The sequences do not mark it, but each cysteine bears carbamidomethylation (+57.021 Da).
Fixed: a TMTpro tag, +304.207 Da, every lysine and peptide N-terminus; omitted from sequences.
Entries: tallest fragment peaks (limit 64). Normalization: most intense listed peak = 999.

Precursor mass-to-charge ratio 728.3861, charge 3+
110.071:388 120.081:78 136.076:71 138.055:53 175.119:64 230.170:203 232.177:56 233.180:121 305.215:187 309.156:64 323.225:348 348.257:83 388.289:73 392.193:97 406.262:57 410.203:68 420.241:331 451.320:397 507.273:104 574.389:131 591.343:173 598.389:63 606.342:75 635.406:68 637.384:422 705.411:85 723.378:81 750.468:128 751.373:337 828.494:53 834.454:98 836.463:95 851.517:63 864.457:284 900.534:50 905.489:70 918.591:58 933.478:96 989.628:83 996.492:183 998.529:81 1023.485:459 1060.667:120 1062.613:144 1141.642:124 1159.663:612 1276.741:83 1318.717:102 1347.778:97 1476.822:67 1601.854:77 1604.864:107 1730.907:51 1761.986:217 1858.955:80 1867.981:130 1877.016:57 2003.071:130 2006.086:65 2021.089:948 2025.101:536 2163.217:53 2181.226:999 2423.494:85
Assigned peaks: y1 +K (451.320) | y3 +GE (637.384) | y4 +I (750.468) | y5 +T (851.517) | y7 +PN (1062.613) | y8 +P (1159.663) | b1 +T (406.262) | b3 +GQ (591.343) | b4 +C (751.373) | b5 +I (864.457) | a4 (723.378) | a5 (836.463) | int(PPN) (309.156) | int(PPNT) (410.203) | cleaved tag (305.215)
Possible identities:
* TGQCICPPNTIGEK (high)
Formula: C80[13C]14H157N21[15N]4O29S2; Monoisotopic mass: 2182.1372 Da; Intensity explained: 28%; Precursor neutral mass: 2182.136 Da

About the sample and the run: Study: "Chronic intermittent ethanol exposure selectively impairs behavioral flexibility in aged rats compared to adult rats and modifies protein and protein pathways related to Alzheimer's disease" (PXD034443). organism=Rattus norvegicus. Sample conditions: material: hippocampus; time: aged (70 weeks old at start); tmt mix: ethanol gavage and water gavage rats; fraction: 2. The digesting enzyme was trypsin. For these measurements the instrument was Q Exactive HF.